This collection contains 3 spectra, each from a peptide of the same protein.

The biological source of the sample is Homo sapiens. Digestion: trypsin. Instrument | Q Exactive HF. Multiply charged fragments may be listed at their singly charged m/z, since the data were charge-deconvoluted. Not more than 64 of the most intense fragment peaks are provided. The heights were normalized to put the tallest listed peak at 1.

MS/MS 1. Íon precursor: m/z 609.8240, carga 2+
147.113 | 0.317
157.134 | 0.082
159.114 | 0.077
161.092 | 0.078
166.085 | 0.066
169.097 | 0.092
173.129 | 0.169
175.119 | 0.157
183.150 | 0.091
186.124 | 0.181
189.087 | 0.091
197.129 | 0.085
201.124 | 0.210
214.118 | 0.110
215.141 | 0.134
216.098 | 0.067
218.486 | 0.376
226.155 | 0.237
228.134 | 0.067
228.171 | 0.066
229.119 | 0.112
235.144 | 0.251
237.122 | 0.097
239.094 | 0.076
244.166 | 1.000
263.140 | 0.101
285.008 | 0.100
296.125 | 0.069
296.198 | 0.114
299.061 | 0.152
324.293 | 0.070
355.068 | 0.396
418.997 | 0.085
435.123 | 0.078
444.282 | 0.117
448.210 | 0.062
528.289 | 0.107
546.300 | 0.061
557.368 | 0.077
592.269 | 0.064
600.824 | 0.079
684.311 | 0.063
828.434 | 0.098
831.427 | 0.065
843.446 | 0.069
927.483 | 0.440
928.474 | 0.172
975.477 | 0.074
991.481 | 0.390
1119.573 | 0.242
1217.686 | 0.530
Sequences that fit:
1) VKGDM(ox)DISLPK [99%]
Fragment annotation:
mz,ion
147.113,y1
226.155,y2-H2O
228.171,b2
244.166,y2
444.282,y4
557.368,y5
600.824,parent-H2O(2+)
927.483,y9-CH4SO
975.477,b9
991.481,y9
1119.573,y10

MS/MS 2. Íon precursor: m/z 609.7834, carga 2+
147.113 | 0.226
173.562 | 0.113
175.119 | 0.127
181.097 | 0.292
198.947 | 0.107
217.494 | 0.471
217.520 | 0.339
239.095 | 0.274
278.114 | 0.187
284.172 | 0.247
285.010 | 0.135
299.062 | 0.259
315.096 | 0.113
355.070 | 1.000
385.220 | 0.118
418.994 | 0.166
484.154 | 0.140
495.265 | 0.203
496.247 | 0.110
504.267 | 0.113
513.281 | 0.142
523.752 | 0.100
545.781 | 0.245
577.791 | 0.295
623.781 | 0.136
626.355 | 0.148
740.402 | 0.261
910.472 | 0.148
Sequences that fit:
1) M(ox)PSM(ox)NIQTHK [99%]
Fragment annotation:
mz,ion
147.113,y1
181.097,b2-CH4SO
284.172,y2
385.220,y3
495.265,y4-H2O
496.247,y4-NH3
513.281,y4
626.355,y5
740.402,y6
910.472,y8-CH4SO

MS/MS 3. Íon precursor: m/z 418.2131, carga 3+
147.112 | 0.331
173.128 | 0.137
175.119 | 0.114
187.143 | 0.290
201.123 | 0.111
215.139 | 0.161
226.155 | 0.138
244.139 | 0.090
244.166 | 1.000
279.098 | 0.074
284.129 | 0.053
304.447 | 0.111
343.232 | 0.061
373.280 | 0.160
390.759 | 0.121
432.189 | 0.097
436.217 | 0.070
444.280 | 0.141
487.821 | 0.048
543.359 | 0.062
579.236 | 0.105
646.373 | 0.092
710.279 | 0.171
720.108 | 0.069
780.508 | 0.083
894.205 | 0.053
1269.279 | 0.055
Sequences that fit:
1) MKGDYDVTVPK [99%]
Fragment annotation:
mz,ion
147.112,y1
173.128,int. VT-CO
201.123,int. VT
226.155,y2-H2O
244.166,y2
279.098,int. DY
343.232,y3
432.189,b4
444.280,y4
710.279,b6

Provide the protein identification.
Neuroblast differentiation-associated protein AHNAK (AHNAK, Q09666).